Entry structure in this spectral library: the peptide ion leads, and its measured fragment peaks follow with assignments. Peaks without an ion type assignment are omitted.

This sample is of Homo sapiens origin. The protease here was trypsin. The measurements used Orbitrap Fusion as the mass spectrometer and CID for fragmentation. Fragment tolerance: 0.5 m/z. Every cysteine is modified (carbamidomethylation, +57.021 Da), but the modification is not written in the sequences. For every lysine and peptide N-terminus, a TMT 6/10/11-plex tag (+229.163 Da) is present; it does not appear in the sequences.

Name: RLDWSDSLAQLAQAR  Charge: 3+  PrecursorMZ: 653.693
307.40	33	b3(2+)
444.87	21	y4
445.86	9	y4 iso1
501.36	100	b6(2+)
535.93	6	b7-18(2+)
544.89	14	b7(2+)
557.95	25	y5
558.91	12	y5 iso1
601.89	18	b8(2+)
614.01	6	b3
636.93	29	b9(2+)
647.72	11	precursor-18(3+)
685.94	34	y6
686.90	20	y6 iso1
700.92	30	b10(2+)
756.95	38	y7
757.45	20	b11(2+)
792.97	9	b12(2+)
856.98	6	b13(2+)
892.57	6	b14(2+)
957.12	60	y9
958.08	37	y9 iso1
1345.32	15	y12
1346.29	16	y12 iso1
Confidence: 99%

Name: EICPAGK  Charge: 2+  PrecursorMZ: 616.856
330.96	10	a1
358.93	37	b1
376.00	8	y1
433.00	13	y2
443.90	12	a2
471.93	39	b2
472.92	11	b2 iso1
600.97	100	y4
603.93	37	a3
607.42	38	precursor-18(2+)
631.89	46	b3
632.94	11	b3 iso1
760.97	64	y5
761.98	28	y5 iso1
799.97	14	b5
856.98	8	b6
874.07	54	y6
875.05	26	y6 iso1
Confidence: 90%

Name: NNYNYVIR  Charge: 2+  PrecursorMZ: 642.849
343.94	10	b1
429.97	5	a2
457.93	14	b2
470.94	9	y7(2+)
549.94	7	y4
592.99	6	a3
620.92	18	b3
633.94	100	precursor-18(2+)
634.43	49	precursor-17(2+)
663.96	12	y5
734.95	54	b4
735.93	19	b4 iso1
827.03	17	y6
828.01	11	y6 iso1
870.05	6	a5
898.02	71	b5
898.96	31	b5 iso1
941.06	27	y7
942.05	11	y7 iso1
969.13	6	a6
980.09	9	b6-17
997.11	92	b6
998.10	40	b6 iso1
1110.20	56	b7
1111.18	33	b7 iso1
Confidence: 98%